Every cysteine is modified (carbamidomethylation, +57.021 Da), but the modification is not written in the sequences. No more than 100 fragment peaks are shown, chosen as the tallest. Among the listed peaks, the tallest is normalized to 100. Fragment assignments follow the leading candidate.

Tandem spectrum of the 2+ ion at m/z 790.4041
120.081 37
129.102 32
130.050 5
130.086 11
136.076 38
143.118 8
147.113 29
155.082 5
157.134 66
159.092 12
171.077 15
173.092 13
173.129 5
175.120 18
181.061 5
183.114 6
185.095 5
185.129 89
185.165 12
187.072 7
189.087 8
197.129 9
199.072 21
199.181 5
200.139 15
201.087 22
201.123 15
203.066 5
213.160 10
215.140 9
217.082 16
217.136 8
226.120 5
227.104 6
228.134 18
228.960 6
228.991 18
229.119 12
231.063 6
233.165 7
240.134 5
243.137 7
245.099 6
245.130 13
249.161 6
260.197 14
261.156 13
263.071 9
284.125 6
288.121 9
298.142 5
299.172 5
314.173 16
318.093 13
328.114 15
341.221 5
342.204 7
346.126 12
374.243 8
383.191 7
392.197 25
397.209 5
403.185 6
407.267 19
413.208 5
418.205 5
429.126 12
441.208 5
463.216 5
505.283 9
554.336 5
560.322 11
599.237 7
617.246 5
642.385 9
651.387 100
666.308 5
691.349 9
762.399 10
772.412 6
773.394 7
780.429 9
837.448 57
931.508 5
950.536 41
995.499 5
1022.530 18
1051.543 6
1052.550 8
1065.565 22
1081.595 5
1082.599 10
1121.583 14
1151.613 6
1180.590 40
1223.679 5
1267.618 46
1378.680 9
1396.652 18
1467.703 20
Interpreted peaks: 147.113 -> y1 | 260.197 -> y2 | 407.267 -> y3 | 554.336 -> y4 | 651.387 -> y5 | 780.429 -> y6 | 837.448 -> y7 | 950.536 -> y8 | 1065.565 -> y9 | 185.129 -> b2 | 314.173 -> b3 | 129.102 -> y1-H2O | 130.086 -> y1-NH3 | 383.191 -> b4-H2O | 157.134 -> a2 | 284.125 -> internal GEP | 288.121 -> internal AES | 392.197 -> internal PFF | 397.209 -> internal LGEP | 505.283 -> internal PFFL | 120.081 -> imm(F)
Leading candidate: IAESNDLGEPFFLK
Estimated confidence: 99%
Elemental formula: C73H110N16O23 | Calculated mass: 1578.7930 Da | Precursor mass error: +0.4 ppm | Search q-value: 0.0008 | Measured neutral mass: 1578.794 Da

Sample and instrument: Conditions of this sample: organism: Metallosphaera javensis; material: whole cells; treatment: none (host monoculture). Peptides were generated by digestion with trypsin. Fragmentation was carried out by HCD, with Orbitrap Exploris 480 as the instrument.